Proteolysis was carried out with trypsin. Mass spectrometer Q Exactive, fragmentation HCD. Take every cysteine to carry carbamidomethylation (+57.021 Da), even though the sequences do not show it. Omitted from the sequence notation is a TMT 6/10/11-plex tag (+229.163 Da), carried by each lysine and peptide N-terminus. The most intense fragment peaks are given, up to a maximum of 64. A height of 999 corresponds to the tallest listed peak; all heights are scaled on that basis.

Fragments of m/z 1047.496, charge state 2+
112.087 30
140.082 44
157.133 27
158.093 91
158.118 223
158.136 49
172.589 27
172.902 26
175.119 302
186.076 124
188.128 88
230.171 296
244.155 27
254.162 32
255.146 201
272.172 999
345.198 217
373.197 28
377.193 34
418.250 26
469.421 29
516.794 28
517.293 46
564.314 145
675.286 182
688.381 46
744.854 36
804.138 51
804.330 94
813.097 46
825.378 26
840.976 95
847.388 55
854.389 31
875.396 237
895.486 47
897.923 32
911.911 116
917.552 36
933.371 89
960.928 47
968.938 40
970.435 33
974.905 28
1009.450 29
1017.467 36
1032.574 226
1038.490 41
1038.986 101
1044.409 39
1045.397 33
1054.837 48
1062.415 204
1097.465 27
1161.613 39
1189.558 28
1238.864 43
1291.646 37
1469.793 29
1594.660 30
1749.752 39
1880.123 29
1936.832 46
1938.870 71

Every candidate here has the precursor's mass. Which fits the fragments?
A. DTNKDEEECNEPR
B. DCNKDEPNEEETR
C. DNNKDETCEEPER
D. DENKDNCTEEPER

A; DTNKDEEECNEPR. The b and y ion matches total 13 for A, 3 for B, 4 for C and 4 for D.

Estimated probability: 0.99
Assignments:
* 112.087 = imm. R-17
* 158.093 = y1-17
* 175.119 = y1
* 230.171 = tag ion
* 254.162 = y2-18
* 255.146 = y2-17
* 272.172 = y2
* 345.198 = b1
* 418.250 = a2
* 675.286 = y5
* 688.381 = TNKD internal
* 804.330 = y6
* 847.388 = b10^2
* 875.396 = y12^2
* 911.911 = b11^2
* 917.552 = b4
* 933.371 = y7
* 1032.574 = b5
* 1038.490 = prec-18^2
* 1038.986 = prec-17^2
* 1044.409 = y8-18
* 1045.397 = y8-17
* 1062.415 = y8
* 1161.613 = b6